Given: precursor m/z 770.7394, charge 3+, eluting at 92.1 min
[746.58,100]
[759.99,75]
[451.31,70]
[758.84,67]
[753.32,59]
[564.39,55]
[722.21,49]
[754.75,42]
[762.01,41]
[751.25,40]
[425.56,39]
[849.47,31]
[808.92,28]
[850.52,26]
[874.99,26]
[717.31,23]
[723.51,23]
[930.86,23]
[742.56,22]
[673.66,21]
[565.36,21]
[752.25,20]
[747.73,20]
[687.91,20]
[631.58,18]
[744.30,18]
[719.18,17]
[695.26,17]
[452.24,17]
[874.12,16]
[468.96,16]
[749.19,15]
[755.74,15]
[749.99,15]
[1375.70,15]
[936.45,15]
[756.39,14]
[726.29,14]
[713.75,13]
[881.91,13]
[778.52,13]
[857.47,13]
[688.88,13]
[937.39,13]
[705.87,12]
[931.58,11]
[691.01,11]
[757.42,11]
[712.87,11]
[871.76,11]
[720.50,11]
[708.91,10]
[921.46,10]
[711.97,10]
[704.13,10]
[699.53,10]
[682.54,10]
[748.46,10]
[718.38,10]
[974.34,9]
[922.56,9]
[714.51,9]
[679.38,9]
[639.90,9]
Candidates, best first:
#1 [TMTpro]-VT[Phospho]NGAFTGEISPGMIK[TMTpro] (uncertain)
#2 [TMTpro]-VTNGAFT[Phospho]GEISPGMIK[TMTpro] (outside chance)
Too few site-determining ions to place the modification firmly.
From protein: Triosephosphate isomerase (Tpi1, P17751); Organism: Mus musculus
Fragment ions (best match):
451.31: y1 +K[TMTpro]
564.39: y2 +I
695.26: y3 +M
849.47: y5 +PG
425.56: y5^2
936.45: y6 +S
468.96: y6^2
742.56: y11^2
756.39: b4
974.34: b6 +AF
631.58: b9^2 +TGE
687.91: b10^2 +I
874.12: b14^2
682.54: b11-H3PO4^2
722.21: b11-H2O^2
921.46: b15-H2O^2
452.24: y1+i
565.36: y2+i

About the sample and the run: In terms of species, the sample is from Mus musculus. Sample conditions: strain: Collaborative Cross strains (mixed in multiplex); material: kidney; treatment: fasted 6 hours; extract: Fe-NTA phosphopeptide enrichment; multiplexed samples: male and female mice of 58 Collaborative Cross strains plus pooled reference. Digestion enzyme: trypsin. Dissociation method: CID. The fragment scans are low resolution (about ±0.5 m/z).